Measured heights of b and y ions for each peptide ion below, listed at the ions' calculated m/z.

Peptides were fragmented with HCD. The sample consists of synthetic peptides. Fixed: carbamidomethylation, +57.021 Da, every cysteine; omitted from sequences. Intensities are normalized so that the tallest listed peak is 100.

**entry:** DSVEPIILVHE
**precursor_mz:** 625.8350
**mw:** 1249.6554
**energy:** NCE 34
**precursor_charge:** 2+
mass	Relative intensity	assignment
148.060	9	y1
203.066	33	b2
285.119	100	y2
302.135	29	b3
384.188	32	y3
410.750	47	y7^2
431.177	13	b4
497.272	33	y4
528.230	1	b5
610.356	28	y5
723.440	8	y6
820.493	78	y7
949.535	12	y8
1048.604	3	y9

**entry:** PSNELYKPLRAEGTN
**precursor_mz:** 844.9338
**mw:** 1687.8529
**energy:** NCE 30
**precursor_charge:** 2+
mass	Relative intensity	assignment
133.061	5	y1
234.108	4	y2
299.135	16	b3
428.178	55	b4
541.262	35	b5
647.311	8	y6
695.870	5	y12^2
699.872	9	b12^2
704.325	22	b6
728.383	5	b13^2
752.891	15	y13^2
778.907	12	b14^2
796.407	16	y14^2
832.420	15	b7
857.448	100	y8
985.543	41	y9
1148.606	56	y10
1261.690	15	y11
1390.733	5	y12

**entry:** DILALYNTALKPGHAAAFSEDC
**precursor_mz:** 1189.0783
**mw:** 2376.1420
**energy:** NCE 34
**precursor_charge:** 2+
mass	Relative intensity	assignment
179.048	24	y1
229.118	56	b2
294.075	20	y2
342.202	84	b3
413.239	100	b4
510.150	4	y4
526.324	26	b5
657.218	4	y5
689.387	5	b6
825.454	6	b16^2
904.477	4	b8
1007.389	8	y9
1064.410	5	y10
1161.463	52	y11
1289.558	18	y12
1402.642	13	y13
1473.679	10	y14
1574.727	8	y15
1649.901	4	b16
1688.770	12	y16
1851.833	12	y17
1964.917	4	y18

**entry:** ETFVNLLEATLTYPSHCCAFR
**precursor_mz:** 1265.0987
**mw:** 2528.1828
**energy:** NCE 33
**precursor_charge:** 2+
mass	Relative intensity	assignment
175.119	11	y1
231.098	2	b2
378.166	18	b3
477.234	9	b4
553.255	3	y4
591.277	10	b5
704.361	26	b6
713.286	12	y5
817.445	9	b7
850.345	4	y6
946.488	4	b8
1034.429	100	y8
1197.493	44	y9
1298.541	43	y10
1411.625	21	y11
1512.672	16	y12
1583.709	16	y13
1712.752	10	y14

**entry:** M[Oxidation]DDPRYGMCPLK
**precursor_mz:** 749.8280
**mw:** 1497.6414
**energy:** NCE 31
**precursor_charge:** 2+
mass	Relative intensity	assignment
147.113	13	y1
260.197	2	y2
263.070	3	b2
357.250	17	y3
378.097	7	b3
517.280	3	y4
561.283	100	y9^2
571.707	5	b9^2
618.797	3	y10^2
868.406	1	y7
982.376	4	b8
1121.559	5	y9
1142.406	8	b9

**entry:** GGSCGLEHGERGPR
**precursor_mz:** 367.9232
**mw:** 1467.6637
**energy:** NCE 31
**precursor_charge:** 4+
mass	Relative intensity	assignment
115.050	15	b2
175.119	6	y1
202.082	2	b3
243.151	4	y4^2
270.144	13	y7^3
272.172	3	y2
307.672	3	y5^2
313.158	5	y8^3
329.193	9	y3
336.183	41	y6^2
350.853	10	y9^3
369.860	30	y10^3
404.712	78	y7^2
423.204	18	y11^3
452.214	5	y12^3
469.234	63	y8^2
485.294	4	y4
525.776	25	y9^2
554.286	100	y10^2
634.302	14	y11^2
671.358	2	y6

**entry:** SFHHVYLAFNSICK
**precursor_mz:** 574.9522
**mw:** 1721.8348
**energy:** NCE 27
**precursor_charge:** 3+
mass	Relative intensity	assignment
147.113	34	y1
304.651	8	b5^2
307.143	64	y2
384.689	12	y6^2
386.182	56	b6^2
420.228	7	y3
442.724	82	b7^2
478.243	67	b8^2
507.260	36	y4
509.226	38	b4
608.294	71	b5
608.799	8	b10^2
621.302	82	y5
676.345	8	y11^2
744.874	29	y12^2
768.371	100	y6
771.357	79	b6
839.408	100	y7
884.441	36	b7
952.492	41	y8
955.478	44	b8
1102.547	9	b9
1115.555	8	y9

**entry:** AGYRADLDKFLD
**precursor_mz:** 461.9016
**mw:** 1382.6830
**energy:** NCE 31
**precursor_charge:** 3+
mass	Relative intensity	assignment
129.066	23	b2
134.045	32	y1
224.619	2	b4^2
247.129	22	y2
317.651	7	b6^2
374.193	1	b7^2
394.197	7	y3
448.230	8	b4
495.754	2	b9^2
519.267	2	b5
522.292	23	y4
546.788	8	y9^2
569.288	21	b10^2
625.830	8	b11^2
628.320	37	y10^2
634.294	45	b6
637.319	21	y5
656.830	100	y11^2
747.378	5	b7
750.403	6	y6
862.405	21	b8
865.430	2	y7
990.500	5	b9